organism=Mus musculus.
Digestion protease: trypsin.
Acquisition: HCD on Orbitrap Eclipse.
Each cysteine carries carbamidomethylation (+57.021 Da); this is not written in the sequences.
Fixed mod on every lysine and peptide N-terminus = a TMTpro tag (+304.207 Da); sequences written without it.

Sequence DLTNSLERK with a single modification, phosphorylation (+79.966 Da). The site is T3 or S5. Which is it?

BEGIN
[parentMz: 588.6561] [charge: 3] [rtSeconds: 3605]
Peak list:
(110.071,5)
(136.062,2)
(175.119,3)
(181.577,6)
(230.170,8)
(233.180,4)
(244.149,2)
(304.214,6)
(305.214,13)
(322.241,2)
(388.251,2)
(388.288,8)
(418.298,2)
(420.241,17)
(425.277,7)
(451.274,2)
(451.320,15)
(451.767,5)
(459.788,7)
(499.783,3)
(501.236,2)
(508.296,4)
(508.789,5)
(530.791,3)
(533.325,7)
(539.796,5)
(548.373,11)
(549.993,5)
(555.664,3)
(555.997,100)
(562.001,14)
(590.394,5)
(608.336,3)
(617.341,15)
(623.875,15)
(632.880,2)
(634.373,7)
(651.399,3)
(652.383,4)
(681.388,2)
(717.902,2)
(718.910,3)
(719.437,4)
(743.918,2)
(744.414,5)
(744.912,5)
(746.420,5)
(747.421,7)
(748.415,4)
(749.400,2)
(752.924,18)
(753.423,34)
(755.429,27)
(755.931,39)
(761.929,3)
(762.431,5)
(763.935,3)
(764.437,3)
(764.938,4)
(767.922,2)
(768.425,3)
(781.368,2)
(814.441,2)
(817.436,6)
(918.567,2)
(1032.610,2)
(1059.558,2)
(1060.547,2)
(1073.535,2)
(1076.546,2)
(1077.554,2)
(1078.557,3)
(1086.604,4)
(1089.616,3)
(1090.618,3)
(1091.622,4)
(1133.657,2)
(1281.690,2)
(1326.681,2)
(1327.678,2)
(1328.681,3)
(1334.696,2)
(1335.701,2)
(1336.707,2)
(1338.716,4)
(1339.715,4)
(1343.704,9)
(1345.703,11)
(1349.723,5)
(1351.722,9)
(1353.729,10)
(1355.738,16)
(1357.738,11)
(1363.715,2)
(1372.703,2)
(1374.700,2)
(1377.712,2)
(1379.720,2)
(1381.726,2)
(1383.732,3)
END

b3 at 634.373 and b4 at 748.415 can be explained by S5 but not by T3. The modification lies on S5, hence DLTNS[+79.9663]LERK.

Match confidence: 0.99
Peak annotations: 555.997 [prec-H3PO4^3], 420.241 [b1], 623.875 [y8-H3PO4^2], 451.320 [y1], 305.214 [cleaved tag], 634.373 [b3], 533.325 [b2], 459.788 [y5-H3PO4^2], 425.277 [y4^2], 304.214 [y2^2], 817.436 [b5-H3PO4], 590.394 [y2-NH3], 748.415 [b4], 719.437 [y3-NH3], 608.336 [b8-H3PO4^2], 1133.657 [y7-H3PO4], 1032.610 [y6-H3PO4], 1059.558 [b7-H3PO4], 918.567 [y5-H3PO4]